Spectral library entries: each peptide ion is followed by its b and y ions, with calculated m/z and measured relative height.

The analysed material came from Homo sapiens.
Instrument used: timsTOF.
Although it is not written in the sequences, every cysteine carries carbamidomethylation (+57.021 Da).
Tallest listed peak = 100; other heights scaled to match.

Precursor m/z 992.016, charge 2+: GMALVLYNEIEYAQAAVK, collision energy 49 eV
m/z=260.106 | i=42 | annotation=b3; m/z=373.190 | i=100 | annotation=b4;
m/z=388.255 | i=50 | annotation=y4; m/z=472.259 | i=68 | annotation=b5;
m/z=585.343 | i=35 | annotation=b6; m/z=587.351 | i=46 | annotation=y6;
m/z=748.406 | i=71 | annotation=b7; m/z=750.414 | i=27 | annotation=y7;
m/z=879.457 | i=76 | annotation=y8; m/z=991.492 | i=29 | annotation=b9;
m/z=992.541 | i=70 | annotation=y9; m/z=1235.627 | i=72 | annotation=y11;
m/z=1398.690 | i=30 | annotation=y12

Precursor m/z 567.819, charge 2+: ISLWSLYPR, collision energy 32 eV
m/z=435.235 | i=9 | annotation=y3; m/z=548.319 | i=13 | annotation=y4;
m/z=587.319 | i=21 | annotation=b5; m/z=635.351 | i=100 | annotation=y5;
m/z=821.430 | i=26 | annotation=y6; m/z=934.515 | i=17 | annotation=y7;
m/z=1021.547 | i=6 | annotation=y8

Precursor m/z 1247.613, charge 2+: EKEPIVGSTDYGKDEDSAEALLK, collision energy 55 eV
m/z=444.318 | i=75 | annotation=y4; m/z=696.393 | i=77 | annotation=b6;
m/z=753.414 | i=56 | annotation=b7; m/z=846.457 | i=56 | annotation=y8;
m/z=975.499 | i=41 | annotation=y9; m/z=1275.643 | i=100 | annotation=y12

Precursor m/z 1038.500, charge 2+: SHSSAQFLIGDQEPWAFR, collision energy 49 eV
m/z=312.130 | i=62 | annotation=b3; m/z=322.187 | i=58 | annotation=y2;
m/z=470.199 | i=65 | annotation=b5; m/z=598.258 | i=33 | annotation=b6;
m/z=676.357 | i=8 | annotation=y5; m/z=745.326 | i=87 | annotation=b7;
m/z=858.410 | i=24 | annotation=b8; m/z=933.458 | i=23 | annotation=y7;
m/z=971.495 | i=100 | annotation=b9; m/z=1048.485 | i=81 | annotation=y8;
m/z=1105.506 | i=58 | annotation=y9; m/z=1143.543 | i=59 | annotation=b11;
m/z=1218.590 | i=21 | annotation=y10; m/z=1331.674 | i=23 | annotation=y11

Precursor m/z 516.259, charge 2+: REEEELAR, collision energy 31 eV
m/z=359.240 | i=57 | annotation=y3; m/z=488.283 | i=27 | annotation=y4;
m/z=544.236 | i=44 | annotation=b4; m/z=617.325 | i=62 | annotation=y5;
m/z=673.279 | i=82 | annotation=b5; m/z=746.368 | i=100 | annotation=y6;
m/z=786.363 | i=43 | annotation=b6; m/z=857.400 | i=26 | annotation=b7;
m/z=875.411 | i=95 | annotation=y7

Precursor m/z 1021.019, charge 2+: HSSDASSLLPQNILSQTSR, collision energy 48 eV
m/z=363.199 | i=53 | annotation=y3; m/z=498.194 | i=20 | annotation=b5;
m/z=578.289 | i=69 | annotation=y5; m/z=585.226 | i=61 | annotation=b6;
m/z=672.258 | i=46 | annotation=b7; m/z=691.373 | i=59 | annotation=y6;
m/z=785.342 | i=85 | annotation=b8; m/z=898.427 | i=100 | annotation=b9;
m/z=1143.612 | i=67 | annotation=y10

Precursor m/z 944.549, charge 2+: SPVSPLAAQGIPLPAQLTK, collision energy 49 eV
m/z=284.160 | i=40 | annotation=b3; m/z=361.245 | i=51 | annotation=y3;
m/z=371.193 | i=71 | annotation=b4; m/z=468.245 | i=66 | annotation=b5;
m/z=489.303 | i=79 | annotation=y4; m/z=581.329 | i=47 | annotation=b6;
m/z=652.366 | i=61 | annotation=b7; m/z=657.393 | i=100 | annotation=y6;
m/z=723.404 | i=27 | annotation=b8; m/z=770.477 | i=18 | annotation=y7;
m/z=851.462 | i=30 | annotation=b9; m/z=867.530 | i=70 | annotation=y8;
m/z=980.614 | i=12 | annotation=y9; m/z=1021.568 | i=59 | annotation=b11;
m/z=1037.635 | i=33 | annotation=y10; m/z=1165.694 | i=38 | annotation=y11;
m/z=1231.704 | i=33 | annotation=b13; m/z=1236.731 | i=28 | annotation=y12;
m/z=1307.768 | i=24 | annotation=y13; m/z=1420.852 | i=7 | annotation=y14

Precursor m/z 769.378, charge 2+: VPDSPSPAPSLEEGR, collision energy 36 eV
m/z=399.187 | i=43 | annotation=b4; m/z=583.272 | i=46 | annotation=b6;
m/z=751.362 | i=37 | annotation=b8; m/z=787.394 | i=48 | annotation=y7;
m/z=955.484 | i=42 | annotation=y9; m/z=1139.569 | i=100 | annotation=y11;
m/z=1226.601 | i=22 | annotation=y12

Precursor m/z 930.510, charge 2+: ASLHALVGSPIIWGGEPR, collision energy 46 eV
m/z=401.214 | i=99 | annotation=y3; m/z=409.219 | i=37 | annotation=b4;
m/z=458.236 | i=69 | annotation=y4; m/z=480.257 | i=74 | annotation=b5;
m/z=515.257 | i=83 | annotation=y5; m/z=593.341 | i=74 | annotation=b6;
m/z=692.409 | i=83 | annotation=b7; m/z=701.337 | i=83 | annotation=y6;
m/z=749.430 | i=52 | annotation=b8; m/z=814.421 | i=49 | annotation=y7;
m/z=836.462 | i=100 | annotation=b9; m/z=1024.557 | i=64 | annotation=y9;
m/z=1111.589 | i=49 | annotation=y10; m/z=1159.683 | i=79 | annotation=b12;
m/z=1168.611 | i=37 | annotation=y11; m/z=1267.679 | i=87 | annotation=y12;
m/z=1380.763 | i=24 | annotation=y13; m/z=1451.801 | i=37 | annotation=y14

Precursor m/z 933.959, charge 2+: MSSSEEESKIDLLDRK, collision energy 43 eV
m/z=418.241 | i=34 | annotation=y3; m/z=531.325 | i=100 | annotation=y4;
m/z=759.436 | i=74 | annotation=y6; m/z=780.272 | i=39 | annotation=b7;
m/z=872.520 | i=76 | annotation=y7; m/z=1087.647 | i=13 | annotation=y9;
m/z=1108.483 | i=67 | annotation=b10; m/z=1216.690 | i=86 | annotation=y10

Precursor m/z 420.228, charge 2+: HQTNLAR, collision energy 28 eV
m/z=359.240 | i=31 | annotation=y3; m/z=367.172 | i=64 | annotation=b3;
m/z=473.283 | i=43 | annotation=y4; m/z=481.215 | i=35 | annotation=b4;
m/z=574.331 | i=43 | annotation=y5; m/z=702.389 | i=100 | annotation=y6

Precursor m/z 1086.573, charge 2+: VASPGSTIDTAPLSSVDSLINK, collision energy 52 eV
m/z=355.198 | i=35 | annotation=b4; m/z=412.219 | i=29 | annotation=b5;
m/z=574.356 | i=28 | annotation=y5; m/z=600.299 | i=100 | annotation=b7;
m/z=689.383 | i=21 | annotation=y6; m/z=713.383 | i=38 | annotation=b8;
m/z=828.410 | i=18 | annotation=b9; m/z=875.483 | i=12 | annotation=y8;
m/z=929.457 | i=5 | annotation=b10; m/z=962.515 | i=19 | annotation=y9;
m/z=1000.495 | i=29 | annotation=b11; m/z=1075.599 | i=16 | annotation=y10;
m/z=1097.547 | i=70 | annotation=b12; m/z=1172.652 | i=26 | annotation=y11;
m/z=1243.689 | i=18 | annotation=y12; m/z=1384.695 | i=18 | annotation=b15;
m/z=1459.764 | i=33 | annotation=y14; m/z=1572.848 | i=20 | annotation=y15

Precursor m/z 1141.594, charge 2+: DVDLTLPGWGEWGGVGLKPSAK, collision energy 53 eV
m/z=330.130 | i=53 | annotation=b3; m/z=402.235 | i=40 | annotation=y4;
m/z=443.214 | i=53 | annotation=b4; m/z=530.330 | i=22 | annotation=y5;
m/z=544.261 | i=60 | annotation=b5; m/z=657.345 | i=100 | annotation=b6;
m/z=700.435 | i=18 | annotation=y7; m/z=1099.626 | i=21 | annotation=y11;
m/z=1285.690 | i=26 | annotation=y13

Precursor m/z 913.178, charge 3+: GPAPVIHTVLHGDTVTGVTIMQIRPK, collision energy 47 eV
m/z=513.351 | i=44 | annotation=y4; m/z=535.324 | i=36 | annotation=b6;
m/z=543.329 | i=28 | annotation=y9 2+; m/z=647.849 | i=47 | annotation=b13 2+;
m/z=747.907 | i=100 | annotation=b15 2+; m/z=772.450 | i=17 | annotation=y6;
m/z=773.430 | i=50 | annotation=b8; m/z=798.431 | i=42 | annotation=b16 2+;
m/z=876.476 | i=46 | annotation=b18 2+; m/z=885.534 | i=40 | annotation=y7;
m/z=986.582 | i=15 | annotation=y8; m/z=1085.650 | i=12 | annotation=y9;
m/z=1102.104 | i=54 | annotation=y20 2+; m/z=1113.091 | i=34 | annotation=b22 2+;
m/z=1142.671 | i=15 | annotation=y10; m/z=1243.719 | i=44 | annotation=y11;
m/z=1256.707 | i=6 | annotation=y23 2+